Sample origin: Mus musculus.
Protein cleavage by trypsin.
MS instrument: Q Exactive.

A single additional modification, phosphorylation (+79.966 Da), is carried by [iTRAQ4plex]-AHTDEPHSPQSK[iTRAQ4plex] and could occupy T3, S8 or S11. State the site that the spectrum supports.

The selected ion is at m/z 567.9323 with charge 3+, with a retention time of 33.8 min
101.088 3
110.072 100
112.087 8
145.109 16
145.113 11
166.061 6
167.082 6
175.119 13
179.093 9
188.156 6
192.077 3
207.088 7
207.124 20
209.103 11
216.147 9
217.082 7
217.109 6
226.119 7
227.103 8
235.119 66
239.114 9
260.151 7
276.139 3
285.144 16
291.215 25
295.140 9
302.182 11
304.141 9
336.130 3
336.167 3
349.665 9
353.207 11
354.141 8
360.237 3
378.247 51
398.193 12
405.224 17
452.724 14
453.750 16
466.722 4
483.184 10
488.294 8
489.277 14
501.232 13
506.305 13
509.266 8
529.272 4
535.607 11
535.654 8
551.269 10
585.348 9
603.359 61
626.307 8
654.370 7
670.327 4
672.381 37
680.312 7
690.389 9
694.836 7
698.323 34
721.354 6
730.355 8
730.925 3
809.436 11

Fits S8, not S11: y2 at 378.247, y3 at 506.305 and y4 at 603.359. A modification at S8 accounts for b4^2+ at 285.144, b6^2+ at 398.193 and b5 at 698.323, whereas one at T3 does not. The position is S8, as in [iTRAQ4plex]-AHTDEPHS[Phospho]PQSK[iTRAQ4plex].

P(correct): 99%
Peak labels: 291.215 y1, 378.247 y2, 506.305 y3, 603.359 y4, 302.182 y4^2+, 216.147 b1, 353.207 b2, 285.144 b4^2+, 698.323 b5, 349.665 b5^2+, 398.193 b6^2+, 466.722 b7^2+, 360.237 y2-H2O, 488.294 y3-H2O, 489.277 y3-NH3, 585.348 y4-H2O, 672.381 y5-H3PO4, 809.436 y6-H3PO4, 405.224 y6-H3PO4^2+, 453.750 y7-H3PO4^2+, 626.307 y10-H3PO4^2+, 694.836 y11-H3PO4^2+, 551.269 b4-H2O, 276.139 b4-H2O^2+, 680.312 b5-H2O, 501.232 b8-H3PO4^2+, 670.327 a5, 207.124 internal-PH-CO, 217.082 internal-TD, 226.119 internal-PQ, 227.103 internal-EP, 235.119 internal-PH, 239.114 internal-HT, 336.130 internal-HTD-H2O, 354.141 internal-HTD, 483.184 internal-HTDE, 110.072 H immonium, 145.109 intact tag